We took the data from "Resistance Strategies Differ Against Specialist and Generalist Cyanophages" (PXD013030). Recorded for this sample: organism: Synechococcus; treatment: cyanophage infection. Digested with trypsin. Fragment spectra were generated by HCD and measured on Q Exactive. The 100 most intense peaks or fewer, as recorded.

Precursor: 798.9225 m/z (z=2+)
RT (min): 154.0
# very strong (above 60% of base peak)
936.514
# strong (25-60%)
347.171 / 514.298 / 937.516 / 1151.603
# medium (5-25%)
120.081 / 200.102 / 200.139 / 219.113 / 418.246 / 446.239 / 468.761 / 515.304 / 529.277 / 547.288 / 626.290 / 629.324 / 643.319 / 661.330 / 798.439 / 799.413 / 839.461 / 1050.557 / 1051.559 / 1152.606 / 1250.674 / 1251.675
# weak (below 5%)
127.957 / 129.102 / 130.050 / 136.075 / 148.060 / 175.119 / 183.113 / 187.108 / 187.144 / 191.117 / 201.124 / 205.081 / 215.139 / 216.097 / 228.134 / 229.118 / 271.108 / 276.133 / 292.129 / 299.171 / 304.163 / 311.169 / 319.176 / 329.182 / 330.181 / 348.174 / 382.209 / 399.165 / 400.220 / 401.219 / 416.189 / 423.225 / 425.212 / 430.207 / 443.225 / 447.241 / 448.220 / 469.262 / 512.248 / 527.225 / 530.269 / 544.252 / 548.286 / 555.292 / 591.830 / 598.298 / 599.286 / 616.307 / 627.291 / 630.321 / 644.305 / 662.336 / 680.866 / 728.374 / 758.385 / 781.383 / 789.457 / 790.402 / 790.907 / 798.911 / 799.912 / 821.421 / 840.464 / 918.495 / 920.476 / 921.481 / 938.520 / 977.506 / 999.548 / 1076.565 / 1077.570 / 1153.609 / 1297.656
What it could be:
  FAQVTNPPIDPLRE: firm
PTMs: none; Formula: C72H113N19O22; Monoisotopic mass: 1595.8308 Da; Precursor error: -0.2 ppm; Explained intensity: 81%; Observed mass: 1595.830 Da; Termini: one end was not made by the enzyme
Fragment annotation:
  936.514 y8
  514.298 y4
  347.171 b3
  937.516 y8 isotope
  1151.603 y10
  1050.557 y9
  1152.606 y10 isotope
  839.461 y7
  468.761 y8^2
  1250.674 y11
  120.081 immonium F
  1051.559 y9 isotope
  446.239 b4
  219.113 b2
  515.304 y4 isotope
  629.324 y5
  547.288 b5
  529.277 b5-H2O
  643.319 b6-H2O
  418.246 a4
  661.330 b6
  1251.675 y11 isotope
  200.102 internal AQ
  200.139 internal QV-CO
  228.134 internal QV
  938.520 y8 2nd isotope
  644.305 b6-NH3
  469.262 y8^2 isotope
  423.225 internal PPID
  348.174 b3 isotope
  191.117 a2
  840.464 y7 isotope
  311.169 internal QVT-H2O
  201.124 internal VT
  790.402 precursor-NH3^2
  299.171 internal AQV
  148.060 y1
  183.113 internal VT-H2O
  680.866 y12-H2O^2
  216.097 internal TN
  918.495 y8-H2O
  1153.609 y10 2nd isotope
  662.336 b6 isotope
  319.176 a3
  443.225 internal QVTN
  229.118 internal ID
  790.907 precursor-NH3^2 isotope
  400.220 y3-NH3
  758.385 b7
  304.163 y2
  447.241 b4 isotope
  329.182 internal QVT
  130.050 y1-H2O